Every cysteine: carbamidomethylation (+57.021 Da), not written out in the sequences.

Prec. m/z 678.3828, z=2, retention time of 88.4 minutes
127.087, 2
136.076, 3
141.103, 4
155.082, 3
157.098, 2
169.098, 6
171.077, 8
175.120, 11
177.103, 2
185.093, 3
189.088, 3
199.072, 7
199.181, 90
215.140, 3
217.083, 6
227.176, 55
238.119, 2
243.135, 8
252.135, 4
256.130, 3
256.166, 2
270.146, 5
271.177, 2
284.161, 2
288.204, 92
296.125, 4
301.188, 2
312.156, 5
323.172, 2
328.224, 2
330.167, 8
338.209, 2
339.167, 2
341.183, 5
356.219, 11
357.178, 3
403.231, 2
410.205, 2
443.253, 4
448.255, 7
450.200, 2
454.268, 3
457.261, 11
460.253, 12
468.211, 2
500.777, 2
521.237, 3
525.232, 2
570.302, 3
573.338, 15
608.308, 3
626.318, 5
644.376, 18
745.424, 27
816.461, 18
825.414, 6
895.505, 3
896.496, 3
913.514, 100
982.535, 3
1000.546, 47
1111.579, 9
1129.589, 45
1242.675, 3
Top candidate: LLESPATALGDIR - 0.99
PTMs: none
Backbone bonds with an ion: 12 of 12
Protein match: Cartilage intermediate layer protein 2 (CILP2, Q8IUL8)
Position in protein: 1118-1130
Precursor neutral mass: 1354.751 Da
Order not fixed by the main ion series: none
Identified fragments:
141.103 → internal-PA-CO
157.098 → internal-SP-CO
169.098 → internal-PA
175.120 → y1
185.093 → internal-SP
189.088 → internal-ES-CO
199.072 → internal-ES-H2O
199.181 → a2
215.140 → internal-LE-CO
217.083 → internal-ES
227.176 → b2
238.119 → internal-SPA-H2O
243.135 → internal-LE
252.135 → internal-PAT-H2O
256.130 → internal-SPA
270.146 → internal-PAT
271.177 → y2-NH3
288.204 → y2
312.156 → internal-LES-H2O
328.224 → a3
330.167 → internal-LES
338.209 → b3-H2O
341.183 → internal-PATA
356.219 → b3
357.178 → internal-SPAT
403.231 → y3
443.253 → b4
448.255 → y9-H2O^2
454.268 → internal-PATAL
457.261 → y9^2
460.253 → y4
500.777 → y10^2
573.338 → y5
644.376 → y6
745.424 → y7
816.461 → y8
895.505 → y9-H2O
913.514 → y9
982.535 → y10-H2O
1000.546 → y10
1111.579 → y11-H2O
1129.589 → y11
1242.675 → y12

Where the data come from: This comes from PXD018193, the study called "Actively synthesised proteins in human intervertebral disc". Taxon: Homo sapiens. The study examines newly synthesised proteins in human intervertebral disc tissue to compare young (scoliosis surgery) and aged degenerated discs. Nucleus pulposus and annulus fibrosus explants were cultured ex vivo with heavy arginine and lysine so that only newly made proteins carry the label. Conditions of this sample: material: annulus fibrosus; clinical group: adolescent idiopathic scoliosis (young, non-degenerated); treatment: ex vivo explant culture with heavy arginine and lysine in hypoxia (1% oxygen); time: 7 days; medium: arginine- and lysine-free alpha-MEM with 10% dialysed FBS, Arg6 and Lys4. For digestion, trypsin was used. The mass spectrometer used was Orbitrap Fusion Lumos, with HCD as the fragmentation method.